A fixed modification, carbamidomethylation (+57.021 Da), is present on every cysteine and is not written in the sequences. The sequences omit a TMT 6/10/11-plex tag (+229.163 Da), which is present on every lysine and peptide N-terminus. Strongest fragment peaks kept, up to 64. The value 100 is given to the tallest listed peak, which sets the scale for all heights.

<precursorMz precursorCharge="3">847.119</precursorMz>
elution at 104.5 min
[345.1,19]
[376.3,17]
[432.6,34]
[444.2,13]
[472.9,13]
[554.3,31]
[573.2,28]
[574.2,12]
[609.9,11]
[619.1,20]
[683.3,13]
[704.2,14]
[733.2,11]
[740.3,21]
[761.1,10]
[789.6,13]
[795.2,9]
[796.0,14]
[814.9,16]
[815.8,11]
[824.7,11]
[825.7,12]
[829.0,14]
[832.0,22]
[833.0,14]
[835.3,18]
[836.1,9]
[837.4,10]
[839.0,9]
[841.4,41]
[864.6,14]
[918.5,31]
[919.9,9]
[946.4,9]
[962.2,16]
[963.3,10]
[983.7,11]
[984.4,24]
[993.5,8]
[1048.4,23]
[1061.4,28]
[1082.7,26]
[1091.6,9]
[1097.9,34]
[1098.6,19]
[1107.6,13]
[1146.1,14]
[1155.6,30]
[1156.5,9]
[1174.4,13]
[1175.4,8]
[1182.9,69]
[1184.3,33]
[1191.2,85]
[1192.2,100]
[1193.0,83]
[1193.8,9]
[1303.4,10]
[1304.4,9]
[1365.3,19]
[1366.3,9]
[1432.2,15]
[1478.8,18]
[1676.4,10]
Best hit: DVEMGNSVIEENEMKK
Posterior probability: 99%
Formula: C99[13C]12H186N23[15N]3O36S2; Backbone bonds with an ion: 12 of 15; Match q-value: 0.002; Neutral mass: 2538.335 Da
Marked peaks: y1 +K = 376.3, y3 +MK = 864.6, y3²⁺ = 432.6, y4 +E = 993.5, y5 +N = 1107.6, y5²⁺ = 554.3, y7²⁺ +EE = 683.3, y8 +I = 1478.8, y8²⁺ = 740.3, y9²⁺ +V = 789.6, y12²⁺ +GNS = 918.5, y13²⁺ +M = 984.4, y14²⁺ +E = 1048.4, y15²⁺ +V = 1097.9, b1 +D = 345.1, b2 +V = 444.2, b3 +E = 573.2, b4 +M = 704.2, b8 = 1061.4, b9 +I = 1174.4, b10 +E = 1303.4, b15²⁺ = 1082.7, b3+i = 574.2, b9+i = 1175.4, b10+i = 1304.4

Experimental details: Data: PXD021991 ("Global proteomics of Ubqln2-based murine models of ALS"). Species listed for the study: Homo sapiens and Mus musculus. Experimental condition: material: hippocampus; tmt channels: Ubqln2 knockout and wild type littermates mixed; method: TMT10-plex SPS-MS3, Orbitrap Fusion; fraction: 10. The peptides result from digestion with trypsin. Fragmentation technique: CID. Fragment masses are of low resolution, good to about 0.5 m/z.